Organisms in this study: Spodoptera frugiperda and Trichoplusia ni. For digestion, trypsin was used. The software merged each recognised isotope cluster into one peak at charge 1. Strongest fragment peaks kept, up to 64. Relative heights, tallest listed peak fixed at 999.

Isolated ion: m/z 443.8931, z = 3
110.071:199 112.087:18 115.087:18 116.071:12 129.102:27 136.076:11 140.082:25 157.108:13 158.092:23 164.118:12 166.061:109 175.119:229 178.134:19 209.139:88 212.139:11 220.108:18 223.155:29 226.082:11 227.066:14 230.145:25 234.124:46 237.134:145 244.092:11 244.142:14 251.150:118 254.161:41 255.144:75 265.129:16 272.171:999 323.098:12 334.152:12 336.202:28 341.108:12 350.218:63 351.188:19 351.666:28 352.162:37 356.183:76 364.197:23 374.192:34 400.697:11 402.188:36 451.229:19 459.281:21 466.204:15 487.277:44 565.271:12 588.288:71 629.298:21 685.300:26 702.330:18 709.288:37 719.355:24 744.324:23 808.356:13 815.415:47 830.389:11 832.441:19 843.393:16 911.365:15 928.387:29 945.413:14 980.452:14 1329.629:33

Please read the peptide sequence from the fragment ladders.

At charge 3+, a precursor m/z of 443.8931 gives a neutral mass of 1328.657 Da.

Reading the y ions from the C-terminus, with water plus a proton (19.018) as the start:
y1 175.119: +156.101 = R
y2 272.171: +97.052 = P
y 629.298: +357.127 = a gap that this step does not resolve
y 744.324: +115.026 = D
y 843.393: +99.069 = V
y 980.452: +137.059 = H
From the last y ion to the intact peptide (MH+): 349.21 = a gap that this step does not resolve

Reading the b ions from the N-terminus, with a proton (1.007) as the start:
b2 251.150: +250.143 = a gap consistent with H + L/I
b3 350.218: +99.068 = V
b4 487.277: +137.059 = H
b 815.415: +328.138 = a gap that this step does not resolve

From b 815.415, y 629.298 and the neutral mass: 114.04 = N
From b 815.415, y 272.171 and the neutral mass: 243.09 = a gap consistent with D + Q, or E + N, or G + W

Reading, N- to C-terminus: [250.143 Da]VHVDN[243.09 Da]PR (unresolved stretches are given as masses).

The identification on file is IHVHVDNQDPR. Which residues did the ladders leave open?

250.143 Da is IH, whose residues add up to 250.143.
243.09 Da is QD, whose residues add up to 243.086.
Its calculated mass is 1328.659 Da, and the precursor gives 1328.657.

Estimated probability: 0.99
Fragment matches:
* 110.071 = immonium H
* 112.087 = immonium R-NH3
* 157.108 = y1-H2O
* 158.092 = y1-NH3
* 175.119 = y1
* 209.139 = HV-CO internal
* 223.155 = a2
* 237.134 = HV internal
* 244.092 = QD internal
* 244.142 = b4^2
* 251.150 = b2
* 254.161 = y2-H2O
* 255.144 = y2-NH3
* 272.171 = y2
* 336.202 = VHV internal
* 350.218 = b3
* 351.188 = b6^2
* 352.162 = HVD internal
* 374.192 = HVH internal
* 451.229 = VHVD internal
* 459.281 = a4
* 466.204 = HVDN internal
* 487.277 = b4
* 629.298 = y5
* 744.324 = y6
* 815.415 = b7
* 843.393 = y7
* 980.452 = y8